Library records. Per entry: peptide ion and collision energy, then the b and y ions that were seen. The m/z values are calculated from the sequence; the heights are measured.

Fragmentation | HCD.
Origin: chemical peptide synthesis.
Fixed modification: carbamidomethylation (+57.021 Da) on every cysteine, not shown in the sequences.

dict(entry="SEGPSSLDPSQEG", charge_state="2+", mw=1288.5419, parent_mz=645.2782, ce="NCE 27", mass=[205.082, 217.082, 274.103, 333.140, 420.173, 458.188, 517.225, 545.220, 632.252, 658.304, 745.336, 773.331, 957.416, 1085.475], intensity=[230, 140, 70, 150, 60, 120, 999, 70, 330, 260, 50, 829, 140, 340], assignment=["y2+", "b2+", "b3+", "y3+", "y4+", "b5+", "y5+", "b6+", "y6+", "b7+", "y7+", "b8+", "b10+", "b11+"])

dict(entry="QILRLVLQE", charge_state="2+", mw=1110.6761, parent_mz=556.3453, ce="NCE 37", mass=[148.060, 242.150, 256.171, 276.119, 312.713, 355.234, 362.247, 389.203, 482.819, 511.335, 624.419, 723.488, 757.457, 836.572, 870.541, 964.630, 983.625], intensity=[536, 475, 24, 280, 61, 12, 49, 61, 24, 256, 378, 987, 195, 999, 999, 158, 110], assignment=["y1+", "b2+", "b4++", "y2+", "b5++", "b3+", "b6++", "y3+", "b8++", "b4+", "b5+", "b6+", "y6+", "b7+", "y7+", "b8+", "y8+"])

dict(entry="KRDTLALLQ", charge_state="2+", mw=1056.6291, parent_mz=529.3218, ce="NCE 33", mass=[147.076, 260.160, 285.203, 343.203, 373.245, 399.745, 456.287, 614.362, 685.399, 798.483, 911.567], intensity=[999, 440, 10, 60, 20, 380, 130, 50, 160, 480, 290], assignment=["y1+", "y2+", "b2+", "b6++", "y3+", "b7++", "b8++", "b5+", "b6+", "b7+", "b8+"])

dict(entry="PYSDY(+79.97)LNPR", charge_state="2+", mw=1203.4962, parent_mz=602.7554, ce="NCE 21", mass=[175.119, 261.123, 272.172, 348.155, 386.215, 463.182, 472.697, 499.299, 554.229, 706.212, 742.328, 819.296, 857.355, 933.339, 944.387, 1107.451], intensity=[10, 450, 210, 130, 90, 230, 60, 50, 190, 50, 260, 50, 140, 130, 999, 170], assignment=["y1+", "b2+", "y2+", "b3+", "y3+", "b4+", "y7++", "y4+", "y8++", "b5+", "y5+", "b6+", "y6+", "b7+", "y7+", "y8+"])

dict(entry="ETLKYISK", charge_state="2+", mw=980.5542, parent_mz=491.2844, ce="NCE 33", mass=[147.113, 231.098, 234.145, 319.697, 347.229, 376.239, 426.763, 472.277, 510.292, 635.340, 638.387, 748.424, 751.471, 835.456, 852.519], intensity=[999, 210, 979, 80, 270, 80, 280, 60, 719, 200, 619, 80, 529, 60, 100], assignment=["y1+", "b2+", "y2+", "y5++", "y3+", "y6++", "y7++", "b4+", "y4+", "b5+", "y5+", "b6+", "y6+", "b7+", "y7+"])

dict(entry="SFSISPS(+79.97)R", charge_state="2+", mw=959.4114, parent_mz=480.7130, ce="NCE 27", mass=[175.119, 235.108, 322.140, 435.224, 439.170, 526.202, 639.286, 726.318], intensity=[589, 999, 300, 80, 110, 410, 180, 929], assignment=["y1+", "b2+", "b3+", "b4+", "y3+", "y4+", "y5+", "y6+"])

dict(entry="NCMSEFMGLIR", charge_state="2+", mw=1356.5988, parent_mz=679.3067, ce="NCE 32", mass=[175.119, 275.081, 288.203, 401.287, 406.121, 458.309, 493.153, 589.349, 622.285, 736.417, 865.460, 952.492, 1083.533, 1243.563], intensity=[120, 629, 80, 30, 170, 230, 20, 240, 20, 410, 290, 999, 769, 10], assignment=["y1+", "b2+", "y2+", "y3+", "b3+", "y4+", "b4+", "y5+", "y10++", "y6+", "y7+", "y8+", "y9+", "y10+"])

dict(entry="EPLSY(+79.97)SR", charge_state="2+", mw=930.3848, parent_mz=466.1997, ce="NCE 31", mass=[175.119, 227.103, 262.151, 296.610, 353.152, 401.678, 505.181, 592.213, 705.297, 802.349], intensity=[50, 10, 150, 20, 60, 70, 270, 999, 509, 10], assignment=["y1+", "b2+", "y2+", "y4++", "y5++", "y6++", "y3+", "y4+", "y5+", "y6+"])

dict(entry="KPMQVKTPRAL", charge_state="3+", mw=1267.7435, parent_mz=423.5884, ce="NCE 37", mass=[132.102, 226.155, 228.650, 359.240, 392.756, 456.293, 456.785, 485.254, 522.305, 557.341, 570.832, 584.323, 685.436, 712.417, 784.504, 912.562, 1043.603], intensity=[40, 50, 70, 60, 10, 999, 50, 40, 200, 729, 210, 70, 819, 20, 619, 509, 180], assignment=["y1+", "b2+", "y4++", "y3+", "y7++", "y4+", "y8++", "b4+", "y9++", "y5+", "y10++", "b5+", "y6+", "b6+", "y7+", "y8+", "y9+"])

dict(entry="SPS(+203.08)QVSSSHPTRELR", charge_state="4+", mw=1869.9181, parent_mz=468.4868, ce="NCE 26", mass=[185.092, 288.203, 386.227, 454.757, 498.273, 541.789, 585.305, 634.839, 698.868], intensity=[230, 110, 70, 20, 40, 250, 999, 799, 330], assignment=["b2+", "y2+", "y6++", "y7++", "y8++", "y9++", "y10++", "y11++", "y12++"])

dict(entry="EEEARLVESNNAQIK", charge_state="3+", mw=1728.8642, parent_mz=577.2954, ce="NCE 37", mass=[147.113, 259.092, 260.197, 388.255, 459.293, 573.336, 615.273, 636.357, 671.875, 687.378, 728.357, 736.397, 774.410, 800.918, 827.426, 903.453, 956.468, 1002.521, 1157.543], intensity=[999, 370, 999, 370, 888, 666, 222, 222, 222, 555, 407, 555, 962, 148, 259, 851, 148, 111, 111], assignment=["y1+", "b2+", "y2+", "y3+", "y4+", "y5+", "b5+", "y11++", "y12++", "y6+", "b6+", "y13++", "y7+", "y14++", "b7+", "y8+", "b8+", "y9+", "b10+"])

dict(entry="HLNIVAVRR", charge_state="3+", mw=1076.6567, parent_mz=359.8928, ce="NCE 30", mass=[175.119, 251.150, 300.701, 331.220, 357.243, 365.193, 414.264, 430.288, 470.806, 478.277, 501.326, 600.394, 713.478], intensity=[290, 190, 90, 30, 110, 100, 609, 40, 999, 160, 130, 90, 30], assignment=["y1+", "b2+", "y5++", "y2+", "y6++", "b3+", "y7++", "y3+", "y8++", "b4+", "y4+", "y5+", "y6+"])

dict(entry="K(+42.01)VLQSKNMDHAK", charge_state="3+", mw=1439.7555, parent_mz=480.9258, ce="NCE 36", mass=[147.113, 218.150, 270.181, 355.209, 383.265, 470.236, 586.298, 601.276, 715.319, 843.414, 930.446], intensity=[999, 390, 949, 909, 150, 210, 400, 290, 829, 150, 859], assignment=["y1+", "y2+", "b2+", "y3+", "b3+", "y4+", "y10++", "y5+", "y6+", "y7+", "y8+"])